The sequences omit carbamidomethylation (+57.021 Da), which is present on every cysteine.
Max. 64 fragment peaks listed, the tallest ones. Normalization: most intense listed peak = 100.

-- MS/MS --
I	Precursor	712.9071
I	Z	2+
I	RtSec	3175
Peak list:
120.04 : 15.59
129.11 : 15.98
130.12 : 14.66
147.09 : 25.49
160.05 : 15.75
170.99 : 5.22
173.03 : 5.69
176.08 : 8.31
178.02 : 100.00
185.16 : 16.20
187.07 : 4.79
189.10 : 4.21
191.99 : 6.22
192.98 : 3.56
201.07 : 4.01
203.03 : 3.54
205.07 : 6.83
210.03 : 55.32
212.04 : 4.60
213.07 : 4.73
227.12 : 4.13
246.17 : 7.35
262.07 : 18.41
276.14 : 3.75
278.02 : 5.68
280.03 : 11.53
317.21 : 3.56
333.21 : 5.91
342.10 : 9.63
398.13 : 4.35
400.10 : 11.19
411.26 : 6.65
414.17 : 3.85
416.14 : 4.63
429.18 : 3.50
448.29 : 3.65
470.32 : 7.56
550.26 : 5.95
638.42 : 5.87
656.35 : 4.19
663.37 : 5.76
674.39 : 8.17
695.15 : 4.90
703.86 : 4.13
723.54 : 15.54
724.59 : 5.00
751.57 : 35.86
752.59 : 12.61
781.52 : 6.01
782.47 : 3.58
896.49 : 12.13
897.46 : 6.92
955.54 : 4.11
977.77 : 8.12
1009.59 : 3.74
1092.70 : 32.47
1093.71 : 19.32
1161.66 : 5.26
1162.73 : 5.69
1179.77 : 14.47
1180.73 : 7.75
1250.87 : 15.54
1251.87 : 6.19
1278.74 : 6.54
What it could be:
- LSLRPALPEDSVK (confident)
Mods: none
Formula: C63H109N17O20
Calculated mass: 1423.8035 Da
Error: -2.7 ppm
Intensity explained: 39%
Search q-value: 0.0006
Peak labels:
- 129.11: y1-H2O
- 147.09: y1
- 201.07: b2
- 246.17: y2
- 333.21: y3
- 448.29: y4
- 470.32: b4
- 550.26: b5-NH3
- 638.42: b6
- 674.39: y6
- 723.54: a7
- 751.57: b7
- 752.59: b7 isotope
- 955.54: y9
- 977.77: b9
- 1092.70: b10
- 1093.71: b10 isotope
- 1161.66: b11-H2O
- 1162.73: b11-NH3
- 1179.77: b11
- 1180.73: b11 isotope
- 1250.87: a12
- 1278.74: b12

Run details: Cleaved with trypsin. Fragmentation: HCD. Low-resolution MS/MS; allow 0.5 m/z on fragment masses.